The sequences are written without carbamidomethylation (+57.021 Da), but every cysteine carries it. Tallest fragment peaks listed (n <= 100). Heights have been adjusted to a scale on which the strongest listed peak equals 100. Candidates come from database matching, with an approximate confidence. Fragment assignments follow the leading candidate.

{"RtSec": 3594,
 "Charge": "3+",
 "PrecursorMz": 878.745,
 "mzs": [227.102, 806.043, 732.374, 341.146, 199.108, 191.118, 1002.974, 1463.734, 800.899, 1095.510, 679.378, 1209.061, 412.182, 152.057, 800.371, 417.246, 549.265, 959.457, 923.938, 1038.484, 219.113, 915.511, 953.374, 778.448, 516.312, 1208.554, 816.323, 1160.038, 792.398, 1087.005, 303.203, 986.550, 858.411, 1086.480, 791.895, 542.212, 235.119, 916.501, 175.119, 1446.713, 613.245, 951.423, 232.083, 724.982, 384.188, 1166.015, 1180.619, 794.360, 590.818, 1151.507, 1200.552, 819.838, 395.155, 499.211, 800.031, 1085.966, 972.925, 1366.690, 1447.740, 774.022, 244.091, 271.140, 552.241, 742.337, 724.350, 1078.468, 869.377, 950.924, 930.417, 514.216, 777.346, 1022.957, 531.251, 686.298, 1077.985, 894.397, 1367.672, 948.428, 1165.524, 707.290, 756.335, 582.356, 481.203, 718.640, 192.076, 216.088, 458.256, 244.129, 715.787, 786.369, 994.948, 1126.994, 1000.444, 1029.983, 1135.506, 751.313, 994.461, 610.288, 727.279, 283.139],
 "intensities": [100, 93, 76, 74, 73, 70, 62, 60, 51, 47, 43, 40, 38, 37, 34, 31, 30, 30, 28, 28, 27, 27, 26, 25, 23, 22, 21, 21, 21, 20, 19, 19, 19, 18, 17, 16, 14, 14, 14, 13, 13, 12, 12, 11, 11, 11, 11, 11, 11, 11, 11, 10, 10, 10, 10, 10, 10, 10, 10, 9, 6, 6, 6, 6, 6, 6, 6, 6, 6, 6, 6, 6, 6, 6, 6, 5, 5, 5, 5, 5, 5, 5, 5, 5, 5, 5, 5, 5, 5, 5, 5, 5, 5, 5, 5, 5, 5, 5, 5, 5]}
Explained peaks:
mz,ion
303.203,y3 +GVK
417.246,y4 +N
516.312,y5 +V
679.378,y6 +Y
778.448,y7 +V
915.511,y8 +H
458.256,y8²⁺
986.550,y9 +A
1180.619,y11 +GH
590.818,y11²⁺
1366.690,y13 +GE
1463.734,y14 +P
732.374,y14²⁺
800.899,y15²⁺ +H
858.411,y16²⁺ +D
923.938,y17²⁺ +M
959.457,y18²⁺ +A
1002.974,y19²⁺ +S
1038.484,y20²⁺ +A
1095.510,y21²⁺ +N
1160.038,y22²⁺ +E
1208.554,y23²⁺ +P
806.043,y23³⁺
219.113,b2 +FA
1446.713,y14-NH3
791.895,y15-H2O²⁺
792.398,y15-NH3²⁺
994.461,y19-NH3²⁺
1029.983,y20-NH3²⁺
1087.005,y21-NH3²⁺
1151.507,y22-NH3²⁺
816.323,b16-NH3²⁺
191.118,a2
199.108,internal PE-CO
227.102,internal PE
235.119,internal HP
244.091,internal EN
271.140,internal VNG
341.146,internal PEN
412.182,internal APEN
1209.061,y23²⁺ isotope
Ranked matches:
1. FAPENASAMDHPGEGHAHVYVNGVK, probability 0.99
Chemical formula: C115H168N34O36S
Calculated mass: 2633.2081 Da
Matched intensity: 71%
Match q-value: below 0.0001
Taxon: Ruegeria pomeroyi

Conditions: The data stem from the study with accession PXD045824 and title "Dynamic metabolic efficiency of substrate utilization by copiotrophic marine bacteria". The study covers Alteromonas macleodii and Ruegeria pomeroyi DSS-3. Experimental condition: strain: DSS-3; material: cells; medium: glucose + acetate. Proteolytic enzyme: trypsin. Measured on Orbitrap Fusion.